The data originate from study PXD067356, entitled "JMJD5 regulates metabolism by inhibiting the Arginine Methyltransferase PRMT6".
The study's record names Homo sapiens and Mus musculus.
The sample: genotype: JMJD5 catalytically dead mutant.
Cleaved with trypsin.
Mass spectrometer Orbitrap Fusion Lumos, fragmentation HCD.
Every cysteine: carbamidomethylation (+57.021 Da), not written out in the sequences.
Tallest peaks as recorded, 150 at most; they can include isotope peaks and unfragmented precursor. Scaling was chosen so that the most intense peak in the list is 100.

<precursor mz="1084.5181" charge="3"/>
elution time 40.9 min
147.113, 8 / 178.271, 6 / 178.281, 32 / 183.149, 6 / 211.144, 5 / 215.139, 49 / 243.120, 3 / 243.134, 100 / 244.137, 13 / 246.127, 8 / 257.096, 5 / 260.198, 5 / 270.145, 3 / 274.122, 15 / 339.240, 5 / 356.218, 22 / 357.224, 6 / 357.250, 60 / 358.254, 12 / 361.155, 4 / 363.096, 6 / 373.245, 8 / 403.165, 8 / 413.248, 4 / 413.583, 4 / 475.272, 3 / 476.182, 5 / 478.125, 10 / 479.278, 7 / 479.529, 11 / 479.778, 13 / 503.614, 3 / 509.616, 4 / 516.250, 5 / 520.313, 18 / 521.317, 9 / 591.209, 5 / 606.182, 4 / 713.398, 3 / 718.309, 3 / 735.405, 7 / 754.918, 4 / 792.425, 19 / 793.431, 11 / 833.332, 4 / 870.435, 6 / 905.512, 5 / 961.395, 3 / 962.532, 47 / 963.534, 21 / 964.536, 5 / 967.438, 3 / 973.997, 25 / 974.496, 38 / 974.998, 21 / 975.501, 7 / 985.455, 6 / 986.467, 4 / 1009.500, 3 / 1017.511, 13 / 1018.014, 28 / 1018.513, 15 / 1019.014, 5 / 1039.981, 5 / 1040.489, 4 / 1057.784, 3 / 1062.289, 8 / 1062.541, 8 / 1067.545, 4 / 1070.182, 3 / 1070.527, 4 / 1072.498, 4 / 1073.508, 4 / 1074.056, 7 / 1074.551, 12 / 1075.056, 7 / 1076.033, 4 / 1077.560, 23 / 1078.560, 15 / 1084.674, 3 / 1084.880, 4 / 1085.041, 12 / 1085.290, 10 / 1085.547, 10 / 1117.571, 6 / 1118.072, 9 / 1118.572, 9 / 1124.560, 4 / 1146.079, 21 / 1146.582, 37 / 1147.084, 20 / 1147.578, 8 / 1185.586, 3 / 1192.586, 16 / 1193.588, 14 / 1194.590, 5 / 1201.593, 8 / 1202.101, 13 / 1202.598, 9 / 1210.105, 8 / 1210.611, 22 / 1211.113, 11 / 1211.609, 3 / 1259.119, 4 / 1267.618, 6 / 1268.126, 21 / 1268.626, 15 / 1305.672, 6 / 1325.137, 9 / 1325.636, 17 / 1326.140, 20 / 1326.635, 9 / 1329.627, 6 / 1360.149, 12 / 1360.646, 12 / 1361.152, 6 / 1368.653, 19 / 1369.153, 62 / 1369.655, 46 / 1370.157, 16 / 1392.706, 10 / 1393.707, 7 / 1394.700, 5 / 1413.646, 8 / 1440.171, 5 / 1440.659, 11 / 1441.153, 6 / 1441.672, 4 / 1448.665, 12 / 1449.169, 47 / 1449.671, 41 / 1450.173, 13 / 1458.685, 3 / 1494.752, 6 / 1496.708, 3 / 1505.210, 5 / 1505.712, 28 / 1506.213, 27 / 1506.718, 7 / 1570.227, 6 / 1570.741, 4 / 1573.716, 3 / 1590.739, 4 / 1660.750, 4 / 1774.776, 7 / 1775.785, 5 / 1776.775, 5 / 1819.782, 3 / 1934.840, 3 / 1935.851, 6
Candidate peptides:
* LELCSDDQGSLSPARETSIDDGLGSQYPLK (high)
Chemical formula: C136H219N37O53S
Theoretical neutral mass: 3250.5300 Da
Intensity explained: 62%
Bonds covered: 23 of 29
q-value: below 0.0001
From protein: Nuclear factor of activated T-cells, cytoplasmic 3 (NFATC3, Q12968)
Position in protein: 355-384
Order taken from the database: L1-E2, P13-T17, S25-Q26
Annotated peaks: 243.134 -> b2, 357.250 -> y3, 215.139 -> a2, 962.532 -> y9, 974.496 -> y18 2+ iso1, 1146.582 -> y22 2+ iso1, 1018.014 -> y19 2+ iso1, 973.997 -> y18 2+, 1077.560 -> y10, 356.218 -> b3, 1210.611 -> y23 2+ iso1, 974.998 -> y18 2+ iso2, 963.534 -> y9 iso1, 1146.079 -> y22 2+, 1326.140 -> y25 2+ iso2, 1147.084 -> y22 2+ iso2, 1368.653 -> y26 2+, 792.425 -> y7, 520.313 -> y4, 1325.636 -> y25 2+ iso1, 1192.586 -> y11, 1078.560 -> y10 iso1, 274.122 -> int LC, 1018.513 -> y19 2+ iso2, 1193.588 -> y11 iso1, 244.137 -> b2 iso1, 1202.101 -> y23-NH3 2+ iso1, 1017.511 -> y19 2+, 1448.665 -> y27 2+, 358.254 -> y3 iso1, 1360.646 -> y26-NH3 2+ iso1, 1360.149 -> y26-NH3 2+, 1074.551 -> y20 2+ iso1, 1211.113 -> y23 2+ iso2, 793.431 -> y7 iso1, 1392.706 -> y13, 478.125 -> int CSDD, 1202.598 -> y23-NH3 2+ iso2, 1325.137 -> y25 2+, 521.317 -> y4 iso1, 1118.572 -> y21 2+ iso2, 1326.635 -> y25 2+ iso3, 1118.072 -> y21 2+ iso1, 147.113 -> y1, 1210.105 -> y23 2+, 246.127 -> int LC-CO, 1201.593 -> y23-NH3 2+, 403.165 -> int ELC, 1147.578 -> y22 2+ iso3, 1075.056 -> y20 2+ iso2, 1393.707 -> y13 iso1, 975.501 -> y18 2+ iso3, 1074.056 -> y20 2+, 735.405 -> y6, 1117.571 -> y21 2+, 357.224 -> b3 iso1, 363.096 -> int CSD, 1305.672 -> y12, 1267.618 -> y24 2+, 183.149 -> int PL-CO, 1361.152 -> y26-NH3 2+ iso2, 964.536 -> y9 iso2, 1505.210 -> y28 2+, 476.182 -> int LCSD, 516.250 -> b4, 339.240 -> y3-H2O, 1019.014 -> y19 2+ iso3, 211.144 -> int PL, 260.198 -> y2, 905.512 -> y8, 1394.700 -> y13 iso2, 1194.590 -> y11 iso2, 833.332 -> b7, 1259.119 -> y24-NH3 2+, 361.155 -> int LCS, 961.395 -> b8, 1211.609 -> y23 2+ iso3, 718.309 -> b6, 1496.708 -> y28-NH3 2+